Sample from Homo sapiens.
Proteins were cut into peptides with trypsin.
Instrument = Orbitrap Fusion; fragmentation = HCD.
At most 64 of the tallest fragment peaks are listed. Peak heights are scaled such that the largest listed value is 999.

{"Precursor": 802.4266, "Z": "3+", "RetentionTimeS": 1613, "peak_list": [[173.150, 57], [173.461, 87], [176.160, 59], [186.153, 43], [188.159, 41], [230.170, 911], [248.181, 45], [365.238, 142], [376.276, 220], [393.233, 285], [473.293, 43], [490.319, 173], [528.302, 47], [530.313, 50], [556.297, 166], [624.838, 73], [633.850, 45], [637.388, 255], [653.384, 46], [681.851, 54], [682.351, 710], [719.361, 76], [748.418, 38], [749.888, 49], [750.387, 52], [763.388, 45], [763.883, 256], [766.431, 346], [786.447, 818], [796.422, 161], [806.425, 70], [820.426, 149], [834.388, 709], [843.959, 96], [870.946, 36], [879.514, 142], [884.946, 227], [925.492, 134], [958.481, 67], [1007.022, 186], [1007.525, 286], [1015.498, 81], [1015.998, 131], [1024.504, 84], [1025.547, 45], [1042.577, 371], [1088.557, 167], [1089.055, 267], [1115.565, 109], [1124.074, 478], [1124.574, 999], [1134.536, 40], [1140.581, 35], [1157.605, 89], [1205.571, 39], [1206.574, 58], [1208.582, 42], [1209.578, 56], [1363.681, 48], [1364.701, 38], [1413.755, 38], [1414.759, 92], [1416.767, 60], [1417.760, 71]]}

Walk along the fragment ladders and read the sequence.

The precursor ion at m/z 802.4266 carries charge 3+, so its neutral mass is 2404.258 Da.

Reading the y ions from the C-terminus, with water plus a proton (19.018) as the start:
y1 376.276: +357.258 = K(+229.16)
y2 490.319: +114.043 = N
y3 637.388: +147.069 = F
y4 766.431: +129.043 = E
y5 879.514: +113.083 = L/I
y6 1042.577: +163.063 = Y
y7 1157.605: +115.028 = D
Step from the last y ion to MH+: 1247.66 = a gap, not read here

Stepping through the b ions from the N-terminus, beginning from a proton (1.007):
b1 393.233: +392.226 = Y with the terminal +229.16
b2 556.297: +163.064 = Y
b3 719.361: +163.064 = Y
b4 834.388: +115.027 = D

From b 834.388, y 1157.605 and the neutral mass: 414.28 = a gap (could be G + K(+229.16), in either order)

Reading, N- to C-terminus: [+229.1629]-YYYD{414.28}DYLEFNK[+229.1629] (unresolved stretches are given as masses). I and L are not distinguished.

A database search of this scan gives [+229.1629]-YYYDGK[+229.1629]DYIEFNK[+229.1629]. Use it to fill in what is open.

414.28: GK[+229.1629], 414.279 by calculation
Whole peptide: calculated 2404.256 Da, measured 2404.258.

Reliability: almost certain
Ion assignments: 230.17 cleaved tag, 786.45 y9^2+, 682.35 b7^2+, 834.39 b4, 1042.58 y6, 766.43 y4, 1007.53 y12^2+ isotope, 393.23 b1, 763.88 b8^2+, 637.39 y3, 884.95 b10^2+, 376.28 y1, 1007.02 y12^2+, 490.32 y2, 556.30 b2, 796.42 precursor-H2O^3+, 820.43 b9^2+, 365.24 a1, 879.51 y5, 925.49 y11^2+, 1016.00 b12^2+ isotope, 843.96 y10^2+, 1157.61 y7, 1015.50 b12^2+, 719.36 b3, 624.84 b6^2+, 958.48 b11^2+, 530.31 int. DGK[+229.1629], 528.30 a2, 1025.55 y6-NH3, 473.29 y2-NH3, 748.42 y4-H2O, 1140.58 y7-NH3